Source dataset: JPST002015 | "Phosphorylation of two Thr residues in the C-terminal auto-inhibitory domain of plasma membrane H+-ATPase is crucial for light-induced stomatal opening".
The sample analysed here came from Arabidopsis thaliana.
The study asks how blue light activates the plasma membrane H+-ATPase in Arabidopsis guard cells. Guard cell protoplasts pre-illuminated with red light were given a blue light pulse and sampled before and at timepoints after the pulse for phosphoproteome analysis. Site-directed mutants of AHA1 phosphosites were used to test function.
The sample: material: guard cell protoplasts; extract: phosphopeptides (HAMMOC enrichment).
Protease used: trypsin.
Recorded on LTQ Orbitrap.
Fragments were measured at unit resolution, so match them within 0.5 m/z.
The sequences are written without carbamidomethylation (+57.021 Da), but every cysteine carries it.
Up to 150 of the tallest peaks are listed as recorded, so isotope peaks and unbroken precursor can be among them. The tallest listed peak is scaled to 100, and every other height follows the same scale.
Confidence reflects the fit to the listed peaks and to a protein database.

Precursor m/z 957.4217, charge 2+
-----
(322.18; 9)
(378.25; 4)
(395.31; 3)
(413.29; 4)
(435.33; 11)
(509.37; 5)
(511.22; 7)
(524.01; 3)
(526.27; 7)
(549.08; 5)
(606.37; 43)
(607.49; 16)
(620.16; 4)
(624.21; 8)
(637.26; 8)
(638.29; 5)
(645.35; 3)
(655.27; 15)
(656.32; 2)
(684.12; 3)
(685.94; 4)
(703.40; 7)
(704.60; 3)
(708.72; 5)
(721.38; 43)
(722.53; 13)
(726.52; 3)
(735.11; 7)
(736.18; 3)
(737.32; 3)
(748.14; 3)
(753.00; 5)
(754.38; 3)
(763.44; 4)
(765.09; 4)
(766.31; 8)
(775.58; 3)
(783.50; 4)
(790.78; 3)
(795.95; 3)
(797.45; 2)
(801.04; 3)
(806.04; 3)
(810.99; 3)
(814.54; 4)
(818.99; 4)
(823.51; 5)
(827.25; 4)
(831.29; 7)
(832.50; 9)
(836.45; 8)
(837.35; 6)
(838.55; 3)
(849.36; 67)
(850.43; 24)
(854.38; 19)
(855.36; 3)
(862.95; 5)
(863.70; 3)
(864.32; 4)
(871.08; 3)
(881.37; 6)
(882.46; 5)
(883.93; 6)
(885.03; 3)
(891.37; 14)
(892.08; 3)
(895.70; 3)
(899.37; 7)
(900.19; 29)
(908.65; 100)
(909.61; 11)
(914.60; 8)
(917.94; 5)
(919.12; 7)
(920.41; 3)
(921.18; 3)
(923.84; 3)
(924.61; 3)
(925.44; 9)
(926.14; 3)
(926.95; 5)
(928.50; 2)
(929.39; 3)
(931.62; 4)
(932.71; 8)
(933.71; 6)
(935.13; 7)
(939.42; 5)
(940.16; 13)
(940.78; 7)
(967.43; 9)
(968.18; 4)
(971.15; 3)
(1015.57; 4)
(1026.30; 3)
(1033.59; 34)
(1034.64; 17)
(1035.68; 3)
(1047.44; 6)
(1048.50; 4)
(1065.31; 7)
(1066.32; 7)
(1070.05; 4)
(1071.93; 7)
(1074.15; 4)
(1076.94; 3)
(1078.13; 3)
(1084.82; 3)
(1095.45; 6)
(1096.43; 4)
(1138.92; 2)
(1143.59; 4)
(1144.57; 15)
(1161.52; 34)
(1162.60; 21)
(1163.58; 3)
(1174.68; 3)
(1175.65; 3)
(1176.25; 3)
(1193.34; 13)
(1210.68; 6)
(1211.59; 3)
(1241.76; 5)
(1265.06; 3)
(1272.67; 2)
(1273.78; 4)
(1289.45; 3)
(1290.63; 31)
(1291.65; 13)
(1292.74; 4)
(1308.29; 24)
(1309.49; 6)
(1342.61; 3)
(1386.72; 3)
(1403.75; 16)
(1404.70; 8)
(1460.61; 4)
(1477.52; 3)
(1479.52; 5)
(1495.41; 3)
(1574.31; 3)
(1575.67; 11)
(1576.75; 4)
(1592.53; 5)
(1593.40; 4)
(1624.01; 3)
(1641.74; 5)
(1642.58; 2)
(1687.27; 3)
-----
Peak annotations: 908.65: p-H3PO4(2+), 849.36: y7, 721.38: y6, 606.37: y5, 1161.52: y10, 1033.59: y9, 1290.63: y11, 1308.29: b12, 850.43: y7 13C, 1162.60: y10 13C, 854.38: b9-H3PO4, 1034.64: y9 13C, 1403.75: y12, 607.49: y5 13C, 1144.57: y10-NH3, 655.27: b7-H3PO4, 1193.34: b11, 722.53: y6 13C, 1291.65: y11 13C, 435.33: y3, 1575.67: y14 or b15-NH3, 832.50: y7-NH3, 322.18: y2, 967.43: b10-H3PO4, 1404.70: y12 13C, 624.21: b6, 1065.31: b10, 526.27: b6-H3PO4, 511.22: b5, 1047.44: b10-H2O, 881.37: b8, 1095.45: b11-H3PO4, 1641.74: b16-H3PO4, 1479.52: b14, 1592.53: b15, 1096.43: b11-H3PO4 13C, 1593.40: b15 13C, 1015.57: y9-H2O, 1143.59: y10-H2O, 864.32: b8-NH3, 413.29: b5-H3PO4, 1386.72: y12-NH3, 855.36: b9-H3PO4 13C, 656.32: b7-H3PO4 13C, 1272.67: y11-H2O, 1642.58: b16-H3PO4 13C
Possible sequences:
* GNS[Phospho]GDLEQALQDGNIFR, probability 0.99
Modified residues: phosphorylation on S3
Chemical formula: C76H121N24O32P
Theoretical neutral mass: 1912.8316 Da
Mass error: -1.5 ppm
Explained intensity: 59%
Bonds covered: 9 of 16
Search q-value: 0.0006
Measured neutral mass: 1912.829 Da
Residues the ladder does not order: G1-D5, A9-L10, G13-N14, F16-R17